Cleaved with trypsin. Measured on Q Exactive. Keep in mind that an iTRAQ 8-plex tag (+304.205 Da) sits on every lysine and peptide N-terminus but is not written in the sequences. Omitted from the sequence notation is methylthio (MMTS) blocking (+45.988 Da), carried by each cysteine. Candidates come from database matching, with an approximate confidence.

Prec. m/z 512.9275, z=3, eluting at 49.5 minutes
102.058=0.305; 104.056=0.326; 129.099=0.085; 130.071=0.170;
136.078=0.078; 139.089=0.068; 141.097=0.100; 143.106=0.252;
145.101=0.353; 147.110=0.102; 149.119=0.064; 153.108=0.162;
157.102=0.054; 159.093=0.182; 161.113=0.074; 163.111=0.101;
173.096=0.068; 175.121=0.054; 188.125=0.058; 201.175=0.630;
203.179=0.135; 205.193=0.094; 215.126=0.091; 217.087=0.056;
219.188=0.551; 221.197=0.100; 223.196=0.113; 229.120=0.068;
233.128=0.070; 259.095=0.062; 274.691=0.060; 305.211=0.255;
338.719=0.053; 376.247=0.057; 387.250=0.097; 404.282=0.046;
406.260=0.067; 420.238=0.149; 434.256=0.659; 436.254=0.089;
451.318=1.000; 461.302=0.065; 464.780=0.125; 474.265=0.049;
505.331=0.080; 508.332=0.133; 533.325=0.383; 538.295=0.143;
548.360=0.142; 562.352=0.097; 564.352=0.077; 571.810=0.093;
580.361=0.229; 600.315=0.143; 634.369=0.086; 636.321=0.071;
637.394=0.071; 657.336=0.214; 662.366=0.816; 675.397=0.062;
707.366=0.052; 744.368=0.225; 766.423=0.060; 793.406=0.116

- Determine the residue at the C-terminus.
  That is lysine (K).

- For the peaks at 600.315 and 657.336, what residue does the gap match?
  Difference 57.021, in line with glycine (G) (residue mass 57.021).

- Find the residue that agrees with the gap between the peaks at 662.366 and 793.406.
  Between the peaks lies a gap of 131.040, matching methionine (M), for which the residue mass is 131.040.

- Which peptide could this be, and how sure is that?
  EVEMSGCK
Certainty: 0.99

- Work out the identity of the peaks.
  305.21 is intact tag | 406.26 is a1 | 434.26 is b1 | 451.32 is y1 | 505.33 is a2 | 533.33 is b2 | 600.32 is y2 | 634.37 is a3 | 657.34 is y3 | 662.37 is b3 | 744.37 is y4 | 793.41 is b4

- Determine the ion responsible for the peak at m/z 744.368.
  m/z 744.368 is due to y4, that is, the last 4 residues (SGCK), charge 1+.

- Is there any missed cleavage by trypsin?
  Count: 0.

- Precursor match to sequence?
  Theoretical m/z = 512.9275, thus error = 0.0 ppm.